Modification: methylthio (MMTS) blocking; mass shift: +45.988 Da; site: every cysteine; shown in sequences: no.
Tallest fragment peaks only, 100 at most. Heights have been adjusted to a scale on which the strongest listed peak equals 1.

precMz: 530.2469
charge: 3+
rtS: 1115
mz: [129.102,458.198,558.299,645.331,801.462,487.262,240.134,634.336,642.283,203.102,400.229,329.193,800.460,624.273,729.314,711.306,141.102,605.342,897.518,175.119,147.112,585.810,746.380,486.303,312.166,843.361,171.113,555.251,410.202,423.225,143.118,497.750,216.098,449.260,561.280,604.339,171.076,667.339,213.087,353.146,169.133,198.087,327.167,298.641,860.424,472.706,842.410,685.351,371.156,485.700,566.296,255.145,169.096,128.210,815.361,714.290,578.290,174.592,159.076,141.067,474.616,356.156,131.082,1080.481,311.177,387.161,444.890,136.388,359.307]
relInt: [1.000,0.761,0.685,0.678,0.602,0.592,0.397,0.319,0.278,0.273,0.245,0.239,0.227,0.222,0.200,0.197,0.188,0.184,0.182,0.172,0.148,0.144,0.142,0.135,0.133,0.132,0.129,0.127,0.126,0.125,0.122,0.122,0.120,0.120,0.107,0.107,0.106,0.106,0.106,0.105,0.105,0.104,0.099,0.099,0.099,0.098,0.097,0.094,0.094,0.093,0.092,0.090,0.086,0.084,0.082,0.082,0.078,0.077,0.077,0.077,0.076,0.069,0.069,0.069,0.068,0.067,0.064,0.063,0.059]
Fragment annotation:
* 175.119 = y1 +R
* 329.193 = y3 +GP
* 400.229 = y4 +A
* 487.262 = y5 +S
* 558.299 = y6 +A
* 645.331 = y7 +S
* 746.380 = y8 +T
* 860.424 = y9 +N
* 458.198 = b4
* 555.251 = b5 +P
* 642.283 = b6 +S
* 729.314 = b7 +S
* 843.361 = b8 +N
* 472.706 = b9++ +T
* 255.145 = y2-NH3
* 312.166 = y3-NH3
* 842.410 = y9-H2O
* 624.273 = b6-H2O
* 711.306 = b7-H2O
* 356.156 = b7-H2O++
* 815.361 = a8
* 131.082 = SA-CO internal
* 141.067 = SA-H2O internal
* 159.076 = SA internal
* 198.087 = NT-H2O internal
* 213.087 = DP internal
* 216.098 = NT internal
* 387.161 = RDD internal
First choice: ARDDPSSNTSASAGPR
Match confidence: confident, 99%
Other possibilities: none close
Mods: none
Precursor mass error: -3.1 ppm
Matched intensity: 48%
Cleavages seen: 11 of 15
Protein match: Tim44-like domain-containing protein (AXG93_4605s1260, A0A176WM79)
Measured neutral mass: 1587.719 Da

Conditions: Material from Marchantia polymorpha was analysed. The proteins had been digested by trypsin. The fragmentation method was HCD, and the measurements were made on Orbitrap Exploris 480.